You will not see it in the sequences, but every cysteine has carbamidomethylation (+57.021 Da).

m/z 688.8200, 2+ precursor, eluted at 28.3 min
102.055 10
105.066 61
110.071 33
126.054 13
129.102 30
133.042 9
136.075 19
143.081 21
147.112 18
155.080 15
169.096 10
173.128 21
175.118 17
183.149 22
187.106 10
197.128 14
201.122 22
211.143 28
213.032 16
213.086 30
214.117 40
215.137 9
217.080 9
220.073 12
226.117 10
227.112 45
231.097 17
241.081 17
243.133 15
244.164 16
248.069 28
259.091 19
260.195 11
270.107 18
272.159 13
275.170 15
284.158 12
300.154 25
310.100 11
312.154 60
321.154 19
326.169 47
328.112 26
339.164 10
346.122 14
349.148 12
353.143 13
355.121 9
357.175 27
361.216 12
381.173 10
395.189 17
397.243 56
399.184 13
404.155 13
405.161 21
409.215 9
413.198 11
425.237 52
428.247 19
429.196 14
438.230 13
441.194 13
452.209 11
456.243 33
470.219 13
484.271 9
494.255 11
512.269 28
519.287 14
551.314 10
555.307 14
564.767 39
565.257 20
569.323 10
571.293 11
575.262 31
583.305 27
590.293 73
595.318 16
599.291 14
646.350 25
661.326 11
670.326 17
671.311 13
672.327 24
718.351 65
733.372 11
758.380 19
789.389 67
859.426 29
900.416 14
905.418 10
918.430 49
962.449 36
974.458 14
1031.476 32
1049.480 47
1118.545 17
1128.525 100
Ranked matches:
1. EESLEAGAPSMGAK - confident, 99%
Modified residues: none; Precursor error: -2.5 ppm; Intensity explained: 22%; Cleavages seen: 9 of 13; Neutral mass: 1375.625 Da; Order not fixed by the main ion series: P9-M11, G12-A13
Labelled peaks:
mz,ion
102.055,a(1)+
129.102,y(1)-H2O+
147.112,y(1)+
201.122,y(2)-NH3+
226.117,GAP internal
231.097,a(2)+
241.081,b(2)-H2O+
259.091,b(2)+
275.170,y(3)+
328.112,b(3)-H2O+
346.122,b(3)+
441.194,b(4)-H2O+
590.293,y(6)+
661.326,y(7)+
718.351,y(8)+
789.389,y(9)+
900.416,y(10)-H2O+
918.430,y(10)+
1118.545,y(12)+

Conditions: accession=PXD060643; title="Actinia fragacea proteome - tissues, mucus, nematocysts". The sample derives from Actinia fragacea. Peptides were generated by digestion with trypsin. The mass spectrometer used for acquisition was Q Exactive HF.